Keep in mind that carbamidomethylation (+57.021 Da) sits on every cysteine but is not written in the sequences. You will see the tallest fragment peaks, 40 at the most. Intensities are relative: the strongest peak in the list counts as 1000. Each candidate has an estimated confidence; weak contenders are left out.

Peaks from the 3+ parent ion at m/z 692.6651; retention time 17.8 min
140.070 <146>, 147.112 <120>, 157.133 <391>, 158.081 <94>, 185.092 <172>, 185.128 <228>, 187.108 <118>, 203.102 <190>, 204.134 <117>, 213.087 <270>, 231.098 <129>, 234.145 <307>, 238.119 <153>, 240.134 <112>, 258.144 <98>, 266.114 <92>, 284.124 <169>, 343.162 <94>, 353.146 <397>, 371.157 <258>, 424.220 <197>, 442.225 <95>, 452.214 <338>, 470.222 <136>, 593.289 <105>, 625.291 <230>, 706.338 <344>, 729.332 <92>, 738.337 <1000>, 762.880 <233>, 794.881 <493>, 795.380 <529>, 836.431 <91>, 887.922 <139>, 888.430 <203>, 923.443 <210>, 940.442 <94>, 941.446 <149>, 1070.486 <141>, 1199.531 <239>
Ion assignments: y1+ +K = 147.112; y2+ +S = 234.145; y8+ = 836.431; y11++ +HM(ox)E = 625.291; y13++ +PE = 738.337; y14++ +L = 794.881; y16++ +SV = 887.922; y17++ +A = 923.443; b2+ +ET = 231.098; y11-CH4SO++ = 593.289; y13-CH4SO++ = 706.338; y13-H2O++ = 729.332; y14-CH4SO++ = 762.880; b2-H2O+ = 213.087; b3-H2O+ = 284.124; b4-H2O+ = 371.157; b5-H2O+ = 470.222; a2+ = 203.102; int. SV = 187.108; int. ASV-H2O = 240.134; int. ASV = 258.144; y14++ 13C = 795.380; y16++ 13C = 888.430
Call: ETASVLPEHM(ox)EESLSSVSK
Match confidence: 0.90
Could also be: none found
Modified residues: oxidation on M10; Precursor error: +0.3 ppm; Cleavages seen: 8 of 18; Source protein: Nuclear pore complex protein Nup133 (XELAEV_18018579mg, A0A974DD84); Species: Xenopus laevis; Order not fixed by the main ion series: E1-T2, S4-V5, P7-E8, H9-E11, E12-V17

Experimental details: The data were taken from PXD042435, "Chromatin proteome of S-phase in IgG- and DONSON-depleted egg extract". The sample was obtained from Xenopus laevis. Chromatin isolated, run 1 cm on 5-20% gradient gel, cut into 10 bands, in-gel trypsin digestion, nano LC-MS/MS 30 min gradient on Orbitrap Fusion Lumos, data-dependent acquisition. Conditions of this sample: material: egg extract replicating chromatin; fraction: band 05. Proteolytic enzyme: trypsin. For these measurements the instrument was Orbitrap Fusion Lumos.